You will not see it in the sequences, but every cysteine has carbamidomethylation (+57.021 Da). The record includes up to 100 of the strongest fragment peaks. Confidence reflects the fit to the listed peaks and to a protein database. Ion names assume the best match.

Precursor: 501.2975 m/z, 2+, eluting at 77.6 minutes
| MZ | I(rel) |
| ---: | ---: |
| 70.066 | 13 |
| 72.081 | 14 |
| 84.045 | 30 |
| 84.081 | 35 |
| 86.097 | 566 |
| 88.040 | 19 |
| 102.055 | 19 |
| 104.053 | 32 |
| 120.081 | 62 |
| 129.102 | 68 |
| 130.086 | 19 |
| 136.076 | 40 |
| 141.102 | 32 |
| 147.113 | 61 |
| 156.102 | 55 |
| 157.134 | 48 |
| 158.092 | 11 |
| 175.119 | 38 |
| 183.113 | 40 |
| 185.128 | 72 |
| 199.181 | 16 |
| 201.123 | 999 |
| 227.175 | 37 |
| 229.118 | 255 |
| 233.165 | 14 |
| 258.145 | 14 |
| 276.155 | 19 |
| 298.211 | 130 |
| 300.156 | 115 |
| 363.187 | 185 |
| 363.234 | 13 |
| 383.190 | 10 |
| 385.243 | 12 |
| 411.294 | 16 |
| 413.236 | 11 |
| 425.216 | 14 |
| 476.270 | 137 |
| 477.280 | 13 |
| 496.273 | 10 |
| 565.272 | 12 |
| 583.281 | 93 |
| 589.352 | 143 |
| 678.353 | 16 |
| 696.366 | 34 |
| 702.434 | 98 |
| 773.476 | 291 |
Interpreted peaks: 147.113 (y(1) +K) | 276.155 (y(2) +E) | 363.187 (y(3) +S) | 476.270 (y(4) +L) | 589.352 (y(5) +L) | 702.434 (y(6) +L) | 773.476 (y(7) +A) | 229.118 (b(2) +DI) | 300.156 (b(3) +A) | 413.236 (b(4) +L) | 129.102 (y(1)-H2O) | 130.086 (y(1)-NH3) | 258.145 (y(2)-H2O) | 88.040 (a(1)) | 201.123 (a(2)) | 385.243 (a(4)) | 157.134 (internal-IA-CO) | 185.128 (internal-IA) | 199.181 (internal-LL-CO) | 227.175 (internal-LL) | 298.211 (internal-IAL) | 411.294 (internal-IALL) | 84.045 (immonium E-H2O) | 84.081 (immonium K-NH3) | 86.097 (immonium L/I) | 102.055 (immonium E)
Rank 1: DIALLLSEK [99%]
PTMs: none; Backbone bonds with an ion: 7 of 8; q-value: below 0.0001; Protein match: Phenylalanine--tRNA ligase beta subunit (pheT, Q8CWX2); Protein's organism: Streptococcus mutans; Observed mass: 1000.580 Da; Residues the ladder does not order: D1-I2

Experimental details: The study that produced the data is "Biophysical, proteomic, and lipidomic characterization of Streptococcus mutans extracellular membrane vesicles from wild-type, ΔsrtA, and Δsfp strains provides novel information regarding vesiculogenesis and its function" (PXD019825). Organism(s): Streptococcus mutans serotype C. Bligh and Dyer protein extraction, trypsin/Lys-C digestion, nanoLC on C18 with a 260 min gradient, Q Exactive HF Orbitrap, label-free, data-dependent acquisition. Conditions of this sample: material: cytoplasmic membrane; medium: Terleckyj defined medium; genotype: sfp deletion. Digest: trypsin. The instrument used was Q Exactive HF.